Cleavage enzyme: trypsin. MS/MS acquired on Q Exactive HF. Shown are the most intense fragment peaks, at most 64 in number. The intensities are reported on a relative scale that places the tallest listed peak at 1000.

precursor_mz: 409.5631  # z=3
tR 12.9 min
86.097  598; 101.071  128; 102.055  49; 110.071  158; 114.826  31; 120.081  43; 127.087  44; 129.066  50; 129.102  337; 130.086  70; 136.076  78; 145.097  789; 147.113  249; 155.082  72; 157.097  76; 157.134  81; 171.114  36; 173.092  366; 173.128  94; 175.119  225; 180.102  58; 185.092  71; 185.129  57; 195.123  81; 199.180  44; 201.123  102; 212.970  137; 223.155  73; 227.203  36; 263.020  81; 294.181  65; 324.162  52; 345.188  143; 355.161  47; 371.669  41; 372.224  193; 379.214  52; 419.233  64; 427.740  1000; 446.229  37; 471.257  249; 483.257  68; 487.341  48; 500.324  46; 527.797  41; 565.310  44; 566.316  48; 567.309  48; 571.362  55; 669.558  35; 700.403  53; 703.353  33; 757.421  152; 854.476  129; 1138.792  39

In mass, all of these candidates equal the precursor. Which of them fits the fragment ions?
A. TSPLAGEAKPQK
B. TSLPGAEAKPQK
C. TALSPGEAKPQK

Selected: C, TALSPGEAKPQK.

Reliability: 99%
Peak labels: [(427.74, "y(8)^2+"), (145.10, "a(2)"), (86.10, "immonium L/I"), (173.09, "b(2)"), (129.10, "y(1)-18"), (147.11, "y(1)"), (471.26, "y(9)^2+"), (372.22, "y(3)"), (757.42, "y(7)"), (854.48, "y(8)"), (101.07, "immonium Q"), (201.12, "int(LS)"), (173.13, "int(LS-28)"), (157.13, "int(AL-28)"), (157.10, "int(SP-28)"), (155.08, "b(2)-18"), (185.09, "int(SP)"), (130.09, "y(1)-17"), (483.26, "int(PGEAK)"), (185.13, "int(AL)"), (571.36, "y(5)"), (700.40, "y(6)"), (379.21, "y(7)^2+"), (102.06, "immonium E"), (355.16, "int(PGEA)"), (500.32, "y(4)"), (527.80, "y(10)^2+")]